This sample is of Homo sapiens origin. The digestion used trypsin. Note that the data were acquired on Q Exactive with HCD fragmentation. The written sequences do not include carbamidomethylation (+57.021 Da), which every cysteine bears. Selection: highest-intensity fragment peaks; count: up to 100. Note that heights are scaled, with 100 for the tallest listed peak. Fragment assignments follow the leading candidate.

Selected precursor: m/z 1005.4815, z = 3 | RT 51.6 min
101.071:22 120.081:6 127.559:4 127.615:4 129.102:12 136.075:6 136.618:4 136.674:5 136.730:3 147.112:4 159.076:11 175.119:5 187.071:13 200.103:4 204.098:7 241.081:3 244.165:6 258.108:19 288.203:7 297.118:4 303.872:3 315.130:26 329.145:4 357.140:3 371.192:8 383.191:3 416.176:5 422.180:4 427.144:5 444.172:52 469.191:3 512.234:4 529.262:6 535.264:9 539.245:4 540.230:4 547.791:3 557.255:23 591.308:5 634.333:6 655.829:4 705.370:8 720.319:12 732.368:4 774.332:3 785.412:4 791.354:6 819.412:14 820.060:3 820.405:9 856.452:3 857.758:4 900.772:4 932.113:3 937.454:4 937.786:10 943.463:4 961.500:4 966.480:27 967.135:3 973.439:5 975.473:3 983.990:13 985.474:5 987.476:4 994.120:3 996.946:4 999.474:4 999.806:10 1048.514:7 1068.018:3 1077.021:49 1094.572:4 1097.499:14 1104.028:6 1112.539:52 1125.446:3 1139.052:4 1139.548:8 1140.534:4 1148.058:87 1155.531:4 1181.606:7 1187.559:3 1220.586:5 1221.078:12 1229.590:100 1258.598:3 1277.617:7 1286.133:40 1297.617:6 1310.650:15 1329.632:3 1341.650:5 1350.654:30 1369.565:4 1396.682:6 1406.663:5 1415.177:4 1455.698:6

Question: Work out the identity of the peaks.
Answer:
immonium Q	101.071
immonium F	120.081
immonium Y	136.075
a2	159.076
y1	175.119
b2	187.071
internal AQ	200.103
internal QE	258.108
b3-H2O	297.118
b3	315.130
internal AQE	329.145
internal QEL	371.192
a4	416.176
y3	422.180
b4-NH3	427.144
b4	444.172
a5	529.262
y4	535.264
b5-H2O	539.245
b5-NH3	540.230
y9^2+	547.791
b5	557.255
y10^2+	591.308
y5	634.333
y11^2+	655.829
y6	705.370
b6	720.319
b7-NH3	774.332
b7	791.354
y7	819.412
y24^3+	900.772
y25^3+	943.463
y8	966.480
y26^3+	967.135
y17-NH3^2+	975.473
y17^2+	983.990
precursor-H2O^3+	999.474
precursor-NH3^3+	999.806
y18^2+	1048.514
y19-H2O^2+	1068.018
y19^2+	1077.021
y9	1094.572
y20-NH3^2+	1104.028
y20^2+	1112.539
y21-H2O^2+	1139.052
y21-NH3^2+	1139.548
y21^2+	1148.058
b21^2+	1155.531
y10	1181.606
y22-H2O^2+	1220.586
y22-NH3^2+	1221.078
y22^2+	1229.590
y23-NH3^2+	1277.617
y23^2+	1286.133
y11	1310.650
y24-H2O^2+	1341.650
y24^2+	1350.654

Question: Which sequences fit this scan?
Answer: {"DAQELYAAGENRLGTDESKFNAVLCSR": 0.99}